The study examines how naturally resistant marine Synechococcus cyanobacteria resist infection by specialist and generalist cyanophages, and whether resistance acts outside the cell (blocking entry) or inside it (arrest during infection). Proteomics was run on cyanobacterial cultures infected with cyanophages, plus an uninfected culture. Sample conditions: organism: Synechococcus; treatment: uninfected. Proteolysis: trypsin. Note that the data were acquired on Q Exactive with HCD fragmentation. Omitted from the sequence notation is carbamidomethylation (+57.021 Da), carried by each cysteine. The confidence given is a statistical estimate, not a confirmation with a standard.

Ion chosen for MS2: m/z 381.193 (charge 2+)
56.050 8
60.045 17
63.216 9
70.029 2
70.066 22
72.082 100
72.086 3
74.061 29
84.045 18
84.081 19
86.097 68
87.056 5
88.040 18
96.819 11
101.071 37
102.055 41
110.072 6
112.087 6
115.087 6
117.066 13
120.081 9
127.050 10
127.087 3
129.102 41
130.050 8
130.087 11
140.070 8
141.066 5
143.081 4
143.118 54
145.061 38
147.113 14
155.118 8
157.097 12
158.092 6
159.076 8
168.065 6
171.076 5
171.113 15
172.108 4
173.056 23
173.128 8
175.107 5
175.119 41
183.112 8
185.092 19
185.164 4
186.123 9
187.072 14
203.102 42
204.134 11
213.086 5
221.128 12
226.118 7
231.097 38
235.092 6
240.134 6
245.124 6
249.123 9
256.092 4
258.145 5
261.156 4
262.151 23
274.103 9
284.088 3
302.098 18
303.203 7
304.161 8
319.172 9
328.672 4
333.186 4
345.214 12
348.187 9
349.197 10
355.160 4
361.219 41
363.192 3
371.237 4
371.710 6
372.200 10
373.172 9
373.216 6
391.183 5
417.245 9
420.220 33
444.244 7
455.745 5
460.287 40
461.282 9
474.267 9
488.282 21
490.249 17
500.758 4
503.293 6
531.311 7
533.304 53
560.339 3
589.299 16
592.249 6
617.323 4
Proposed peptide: SGEAIER
Confidence: 80%
Alternative assignments: DGEVVSR, 5%
Different peptides fit this precursor.
Fragment ions (first sequence):
ion	m/z
y1	175.119
y2	304.161
y3	417.245
y4	488.282
y5	617.323
b2	145.061
b3	274.103
y1-17	158.092
y6-18(2+)	328.672
b2-18	127.050
b3-18	256.092
a1	60.045
a2	117.066
imm(E-18)	84.045
imm(L/I)	86.097
imm(E)	102.055
imm(R-17)	112.087